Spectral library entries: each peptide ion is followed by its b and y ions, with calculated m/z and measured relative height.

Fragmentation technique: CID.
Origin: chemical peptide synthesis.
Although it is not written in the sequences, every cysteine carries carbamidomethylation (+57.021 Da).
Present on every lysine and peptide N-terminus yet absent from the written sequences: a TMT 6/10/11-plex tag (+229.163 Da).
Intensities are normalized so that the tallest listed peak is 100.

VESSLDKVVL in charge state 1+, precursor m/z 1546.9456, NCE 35
458.281 = 2 [b2]
545.313 = 1 [b3]
632.345 = 3 [b4]
687.497 = 27 [y4]
745.429 = 4 [b5]
802.524 = 5 [y5]
860.456 = 38 [b6]
915.608 = 2 [y6]
1002.640 = 3 [y7]
1089.672 = 11 [y8]
1217.714 = 70 [b7]
1218.714 = 14 [y9]
1316.783 = 100 [b8]
1415.851 = 98 [b9]

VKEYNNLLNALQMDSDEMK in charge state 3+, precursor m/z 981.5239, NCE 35
329.239 = 3 [b1]
343.752 = 1 [b2^2]
376.276 = 22 [y1]
477.226 = 3 [y6^2]
489.805 = 1 [b4^2]
507.316 = 9 [y2]
546.826 = 6 [b5^2]
603.848 = 19 [b6^2]
606.776 = 1 [y8^2]
636.359 = 13 [y3]
660.390 = 42 [b7^2]
663.318 = 3 [y9^2]
686.497 = 3 [b2]
698.836 = 3 [y10^2]
716.932 = 26 [b8^2]
751.386 = 10 [y4]
755.858 = 3 [y11^2]
773.953 = 58 [b9^2]
809.472 = 100 [b10^2]
812.400 = 3 [y12^2]
815.539 = 6 [b3]
838.418 = 30 [y5]
866.014 = 68 [b11^2]
868.942 = 7 [y13^2]
930.043 = 75 [b12^2]
953.445 = 67 [y6]
995.563 = 6 [b13^2]
1053.077 = 29 [b14^2]
1064.516 = 4 [y16^2]
1084.485 = 39 [y7]
1096.593 = 6 [b15^2]
1154.106 = 23 [b16^2]
1206.688 = 4 [b6]
1212.544 = 22 [y8]
1218.628 = 13 [b17^2]
1284.148 = 13 [b18^2]
1307.667 = 4 [y18^2]
1319.772 = 9 [b7]
1325.628 = 12 [y9]
1396.665 = 7 [y10]
1432.856 = 6 [b8]
1510.708 = 12 [y11]
1546.899 = 3 [b9]
1617.937 = 1 [b10]
1623.792 = 3 [y12]
1731.021 = 3 [b11]

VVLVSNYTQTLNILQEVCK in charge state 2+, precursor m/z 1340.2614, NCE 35
376.276 = 3 [y1]
428.307 = 33 [b2]
536.306 = 30 [y2]
541.391 = 62 [b3]
635.375 = 31 [y3]
640.460 = 61 [b4]
727.492 = 25 [b5]
764.417 = 31 [y4]
838.466 = 3 [y12^2]
841.534 = 34 [b6]
892.476 = 37 [y5]
977.019 = 11 [y14^2]
1004.598 = 54 [b7]
1005.560 = 100 [y6]
1105.646 = 34 [b8]
1118.644 = 33 [y7]
1232.687 = 84 [y8]
1233.704 = 72 [b9]
1345.771 = 11 [y9]
1446.819 = 51 [y10]
1447.836 = 41 [b11]
1561.879 = 27 [b12]
1574.877 = 30 [y11]
1674.963 = 42 [b13]
1675.925 = 69 [y12]
1788.047 = 19 [b14]
1838.988 = 24 [y13]
1916.105 = 8 [b15]
1953.031 = 18 [y14]

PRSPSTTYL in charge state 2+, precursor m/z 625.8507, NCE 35
295.165 = 9 [y2]
377.724 = 2 [b5^2]
396.213 = 1 [y3]
428.248 = 5 [b6^2]
478.772 = 47 [b7^2]
483.324 = 4 [b2]
497.261 = 1 [y4]
560.303 = 100 [b8^2]
570.356 = 6 [b3]
584.293 = 2 [y5]
681.345 = 5 [y6]
754.441 = 3 [b5]
768.377 = 2 [y7]
855.489 = 7 [b6]
956.536 = 26 [b7]
1119.600 = 4 [b8]

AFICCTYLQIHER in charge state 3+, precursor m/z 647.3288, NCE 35
221.114 = 6 [y3^2]
277.656 = 4 [y4^2]
301.207 = 8 [b1]
304.162 = 14 [y2]
341.685 = 1 [y5^2]
398.227 = 15 [y6^2]
441.220 = 69 [y3]
448.276 = 34 [b2]
479.759 = 27 [y7^2]
530.283 = 13 [y8^2]
554.305 = 65 [y4]
561.360 = 68 [b3]
682.363 = 100 [y5]
690.313 = 17 [y10^2]
721.390 = 45 [b4]
746.855 = 13 [y11^2]
795.447 = 96 [y6]
818.912 = 32 [b11^2]
820.390 = 8 [y12^2]
881.421 = 18 [b5]
883.434 = 54 [b12^2]
958.510 = 44 [y7]
982.469 = 39 [b6]
1059.558 = 17 [y8]
1145.532 = 27 [b7]
1219.589 = 6 [y9]
1258.616 = 6 [b8]
1386.675 = 3 [b9]
1499.759 = 4 [b10]

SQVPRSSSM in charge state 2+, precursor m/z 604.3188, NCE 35
237.090 = 12 [y2]
317.202 = 12 [b1]
324.122 = 5 [y3]
399.245 = 31 [b5^2]
411.154 = 2 [y4]
442.761 = 10 [b6^2]
445.261 = 43 [b2]
446.221 = 7 [y8^2]
486.277 = 14 [b7^2]
529.793 = 40 [b8^2]
544.329 = 100 [b3]
567.255 = 7 [y5]
641.382 = 2 [b4]
664.308 = 43 [y6]
763.377 = 19 [y7]
891.435 = 17 [y8]

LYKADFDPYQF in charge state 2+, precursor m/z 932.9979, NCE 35
294.145 = 1 [y2]
343.254 = 2 [b1]
506.318 = 1 [b2]
525.323 = 30 [b5^2]
554.261 = 10 [y4]
598.858 = 3 [b6^2]
656.371 = 100 [b7^2]
669.288 = 1 [y5]
704.897 = 5 [b8^2]
786.429 = 17 [b9^2]
816.356 = 1 [y6]
850.458 = 43 [b10^2]
863.576 = 4 [b3]
1049.640 = 15 [b5]
1196.708 = 4 [b6]
1311.735 = 38 [b7]
1522.742 = 2 [y10]
1571.851 = 2 [b9]

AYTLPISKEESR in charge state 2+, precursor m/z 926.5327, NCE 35
262.151 = 3 [y2]
301.207 = 7 [b1]
391.194 = 5 [y3]
464.271 = 16 [b2]
520.236 = 2 [y4]
565.318 = 38 [b3]
587.835 = 2 [y8^2]
644.377 = 5 [y9^2]
666.918 = 1 [b8^2]
678.402 = 35 [b4]
694.901 = 5 [y10^2]
731.440 = 2 [b9^2]
776.433 = 17 [y11^2]
795.961 = 5 [b10^2]
839.477 = 9 [b11^2]
877.494 = 9 [y5]
888.539 = 7 [b6]
964.526 = 7 [y6]
975.571 = 5 [b7]
1077.610 = 4 [y7]
1174.663 = 100 [y8]
1287.747 = 17 [y9]
1332.829 = 2 [b8]
1388.795 = 19 [y10]
1461.872 = 9 [b9]
1551.858 = 22 [y11]
1590.914 = 17 [b10]
1677.946 = 8 [b11]